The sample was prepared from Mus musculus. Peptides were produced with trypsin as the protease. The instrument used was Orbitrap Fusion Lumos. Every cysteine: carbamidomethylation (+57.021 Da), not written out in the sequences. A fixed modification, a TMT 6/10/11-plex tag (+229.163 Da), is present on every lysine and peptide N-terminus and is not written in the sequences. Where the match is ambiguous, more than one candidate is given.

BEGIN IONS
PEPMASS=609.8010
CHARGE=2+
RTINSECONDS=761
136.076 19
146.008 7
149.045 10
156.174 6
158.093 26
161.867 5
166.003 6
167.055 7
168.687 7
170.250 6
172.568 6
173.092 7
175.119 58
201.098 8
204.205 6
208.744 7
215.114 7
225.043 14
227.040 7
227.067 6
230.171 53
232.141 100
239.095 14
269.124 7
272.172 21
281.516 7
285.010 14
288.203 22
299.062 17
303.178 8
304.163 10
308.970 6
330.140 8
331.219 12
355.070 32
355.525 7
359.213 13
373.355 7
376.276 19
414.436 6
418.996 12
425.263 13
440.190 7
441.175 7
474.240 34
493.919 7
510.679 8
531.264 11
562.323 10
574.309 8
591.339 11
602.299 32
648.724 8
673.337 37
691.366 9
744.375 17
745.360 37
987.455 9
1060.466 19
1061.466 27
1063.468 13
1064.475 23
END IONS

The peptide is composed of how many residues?
Peptide length = 10 residues.

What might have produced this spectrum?
EDGAAAQDGR, 0.99

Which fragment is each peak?
y1-17 at 158.093, y1 at 175.119, y2-17 at 215.114, whole tag at 230.171, y2 at 232.141, y3-17 at 330.140, a1 at 331.219, b1 at 359.213, b2 at 474.240, b3 at 531.264, b4 at 602.299, b5 at 673.337, b6 at 744.375, y8 at 745.360, b8 at 987.455

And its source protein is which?
Synaptojanin-2-binding protein (Synj2bp, Q9D6K5), residues 49 to 58 (not unique: other genes encoding it, 3).

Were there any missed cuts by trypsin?
Missed sites: 0.